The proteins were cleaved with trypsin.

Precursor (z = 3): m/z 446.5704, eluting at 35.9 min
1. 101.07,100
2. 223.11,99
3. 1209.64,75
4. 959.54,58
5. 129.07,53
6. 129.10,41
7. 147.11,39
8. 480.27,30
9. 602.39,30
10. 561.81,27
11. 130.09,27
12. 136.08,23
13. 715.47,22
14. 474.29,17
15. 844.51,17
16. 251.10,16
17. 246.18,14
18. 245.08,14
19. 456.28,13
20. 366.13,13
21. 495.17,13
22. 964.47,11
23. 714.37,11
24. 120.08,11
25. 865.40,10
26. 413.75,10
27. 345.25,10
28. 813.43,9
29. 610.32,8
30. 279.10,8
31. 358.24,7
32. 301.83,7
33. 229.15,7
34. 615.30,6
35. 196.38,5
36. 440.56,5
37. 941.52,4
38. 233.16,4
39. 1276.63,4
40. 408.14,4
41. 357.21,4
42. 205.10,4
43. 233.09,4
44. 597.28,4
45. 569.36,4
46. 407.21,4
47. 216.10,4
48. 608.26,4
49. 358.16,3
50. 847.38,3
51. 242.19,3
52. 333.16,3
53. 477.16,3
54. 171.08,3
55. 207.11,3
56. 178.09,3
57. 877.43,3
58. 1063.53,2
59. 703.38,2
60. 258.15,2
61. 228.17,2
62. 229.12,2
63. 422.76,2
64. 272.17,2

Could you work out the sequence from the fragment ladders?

Precursor m/z = 446.5704, charge = 3+, neutral mass = 1336.689 Da.

The y series goes from the C-terminus, and its starting value is water plus a proton (19.018):
y1 147.11: +128.09 = K
y2 246.18: +99.07 = V
y3 345.25: +99.07 = V
y4 474.29: +129.04 = E
y5 602.39: +128.10 = K
y6 715.47: +113.08 = L/I
y7 844.51: +129.04 = E
y8 959.54: +115.03 = D
y10 1209.64: +250.10 = perhaps S + Y (order unknown)
What is left from the last y ion to MH+: 128.06 = perhaps Q, or A + G (order unknown)

Beginning at a proton (1.007), read the b ions from the N-terminus:
b ion 129.07: +128.06 = perhaps Q, or A + G (order unknown)
b ion 216.10: +87.03 = S

Across the two ladders, b 216.10 to the complement of y 959.54: 163.06 = Y

These singly charged ions give only part of the sequence: [128.06]SYDELKEVVK. L = Leu or Ile.

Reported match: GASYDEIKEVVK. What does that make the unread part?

The gap of 128.06 is GA, calculated 128.059.
Calculated mass 1336.687 Da; observed 1336.689 Da.

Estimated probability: 99%
Explained peaks: 147.11 = y1, 246.18 = y2, 345.25 = y3, 474.29 = y4, 602.39 = y5, 715.47 = y6, 358.24 = y6 2+, 844.51 = y7, 422.76 = y7 2+, 959.54 = y8, 480.27 = y8 2+, 561.81 = y9 2+, 1209.64 = y10, 129.07 = b2, 216.10 = b3, 129.10 = y1-H2O, 130.09 = y1-NH3, 228.17 = y2-H2O, 229.15 = y2-NH3, 456.28 = y4-H2O, 413.75 = y7-H2O 2+, 847.38 = b8-NH3, 440.56 = precursor-H2O 3+, 223.11 = internal SY-CO, 229.12 = internal EV, 233.09 = internal SY-H2O, 242.19 = internal IK, 245.08 = internal DE, 251.10 = internal SY, 258.15 = internal KE, 279.10 = internal YD, 357.21 = internal KEV, 358.16 = internal DEI, 366.13 = internal SYD, 408.14 = internal YDE, 495.17 = internal SYDE, 136.08 = Y immonium